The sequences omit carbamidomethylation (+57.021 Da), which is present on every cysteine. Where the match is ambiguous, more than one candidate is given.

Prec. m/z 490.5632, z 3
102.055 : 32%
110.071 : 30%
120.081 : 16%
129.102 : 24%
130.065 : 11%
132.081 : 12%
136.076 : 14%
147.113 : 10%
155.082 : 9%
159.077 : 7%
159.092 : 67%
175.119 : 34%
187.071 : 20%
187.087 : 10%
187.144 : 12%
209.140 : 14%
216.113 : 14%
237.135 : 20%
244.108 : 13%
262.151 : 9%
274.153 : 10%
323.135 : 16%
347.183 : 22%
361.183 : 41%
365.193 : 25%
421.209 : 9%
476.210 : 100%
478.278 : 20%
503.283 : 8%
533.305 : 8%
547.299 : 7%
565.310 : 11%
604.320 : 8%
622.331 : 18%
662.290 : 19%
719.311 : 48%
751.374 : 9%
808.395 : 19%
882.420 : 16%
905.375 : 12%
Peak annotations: immonium E 102.055, immonium H 110.071, int(GE-CO) 159.077, immonium W 159.092, y1 175.119, int(GE) 187.071, a2 209.140, int(GW-CO) 216.113, b2 237.135, int(GW) 244.108, b5-H2O^2 274.153, y5-NH3^2 323.135, b3-H2O 347.183, y3 361.183, b3 365.193, y4 476.210, b4 478.278, b5-H2O 547.299, b5 565.310, b6-H2O 604.320, b6 622.331, y5 662.290, y6 719.311, b7 751.374, b8 808.395, y8 905.375
Peptide matches:
* HVQLSGEGWDADR	99%
PTMs: none
Formula: C62H92N20O22
Matched intensity: 79%
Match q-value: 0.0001

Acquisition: Peptides were produced with trypsin as the protease. Instrument and fragmentation method: Orbitrap Exploris 480, HCD.